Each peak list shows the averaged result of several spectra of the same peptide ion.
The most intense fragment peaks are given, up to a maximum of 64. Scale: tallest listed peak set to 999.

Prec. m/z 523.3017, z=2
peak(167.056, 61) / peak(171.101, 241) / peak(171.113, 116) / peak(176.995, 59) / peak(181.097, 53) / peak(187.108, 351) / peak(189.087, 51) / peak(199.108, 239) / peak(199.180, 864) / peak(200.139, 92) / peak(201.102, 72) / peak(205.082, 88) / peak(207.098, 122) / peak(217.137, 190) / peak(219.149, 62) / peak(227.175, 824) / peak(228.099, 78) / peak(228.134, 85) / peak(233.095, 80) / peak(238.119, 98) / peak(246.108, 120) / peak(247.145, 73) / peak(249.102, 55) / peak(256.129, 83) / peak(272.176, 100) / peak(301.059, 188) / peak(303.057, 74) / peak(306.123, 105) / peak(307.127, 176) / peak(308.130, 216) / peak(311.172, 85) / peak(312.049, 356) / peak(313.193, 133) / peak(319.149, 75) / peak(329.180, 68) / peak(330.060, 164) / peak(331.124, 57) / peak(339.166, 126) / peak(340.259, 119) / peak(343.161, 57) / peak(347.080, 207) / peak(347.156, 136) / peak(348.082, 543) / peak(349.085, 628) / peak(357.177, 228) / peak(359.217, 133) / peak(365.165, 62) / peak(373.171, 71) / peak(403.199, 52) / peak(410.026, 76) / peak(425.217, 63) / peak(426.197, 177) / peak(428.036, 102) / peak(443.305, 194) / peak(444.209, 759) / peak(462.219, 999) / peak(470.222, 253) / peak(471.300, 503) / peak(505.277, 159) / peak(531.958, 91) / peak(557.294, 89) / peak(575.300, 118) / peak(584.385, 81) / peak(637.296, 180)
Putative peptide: IIMLIPTGTS - confident
Mods: none
Monoisotopic mass: 1044.5889 Da
Matched intensity: 44%
Bond coverage: 5 of 9
Protein match: Phosphate acetyltransferase (pta, P0A9M8)
Stretches of unproven order: M3-L4, T7-G8, T9-S10
Fragment ions: 189.09 = y(2)-H2O, 199.18 = a(2), 207.10 = y(2), 227.18 = b(2), 238.12 = internal PTG-H2O, 246.11 = y(3)-H2O, 256.13 = internal PTG, 347.16 = y(4)-H2O, 357.18 = internal PTGT, 365.17 = y(4), 443.31 = a(4), 444.21 = y(5)-H2O, 462.22 = y(5), 471.30 = b(4), 557.29 = y(6)-H2O, 575.30 = y(6), 584.39 = b(5)

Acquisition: Species sampled: Escherichia coli. Fragmentation was carried out by HCD.